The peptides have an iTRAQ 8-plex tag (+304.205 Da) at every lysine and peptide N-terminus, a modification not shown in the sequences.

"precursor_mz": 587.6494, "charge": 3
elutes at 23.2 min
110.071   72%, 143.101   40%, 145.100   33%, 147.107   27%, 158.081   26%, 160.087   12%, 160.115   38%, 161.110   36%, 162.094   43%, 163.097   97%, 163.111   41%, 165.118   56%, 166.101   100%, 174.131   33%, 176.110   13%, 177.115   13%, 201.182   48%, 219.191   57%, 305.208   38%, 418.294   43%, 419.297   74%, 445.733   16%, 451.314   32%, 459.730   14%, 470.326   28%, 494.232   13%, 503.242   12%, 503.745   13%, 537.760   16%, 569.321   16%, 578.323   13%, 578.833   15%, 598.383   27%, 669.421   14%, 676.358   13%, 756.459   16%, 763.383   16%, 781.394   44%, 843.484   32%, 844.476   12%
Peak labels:
- 451.314: y1
- 598.383: y2
- 669.421: y3
- 756.459: y4
- 843.484: y5
- 781.394: b5
- 459.730: b6++
- 503.242: b7++
- 676.358: b4-H2O
- 763.383: b5-H2O
- 537.760: b8-H2O++
- 110.071: imm. H
- 305.208: cleaved tag
- 503.745: b7++ isotope
ID: SQSSSHSSAFK
Estimated probability: 99%
Not ruled out: n/a
Mods: only the fixed ones; Elemental formula: C61[13C]14H121N21[15N]2O25; Calculated monoisotopic mass: 1759.9314 Da; Precursor error: -2.9 ppm; Matched intensity: 28%; Backbone bonds with an ion: 6 of 10; Residues whose order the peaks leave open: S1-S5

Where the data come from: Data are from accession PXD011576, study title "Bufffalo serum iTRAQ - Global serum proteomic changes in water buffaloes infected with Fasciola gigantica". This one is from Bos taurus. Sample details: material: serum; extract: abundant protein depletion (ProteoMiner), tryptic peptides. The digest was prepared with trypsin. The fragmentation method was HCD, and the measurements were made on LTQ Orbitrap.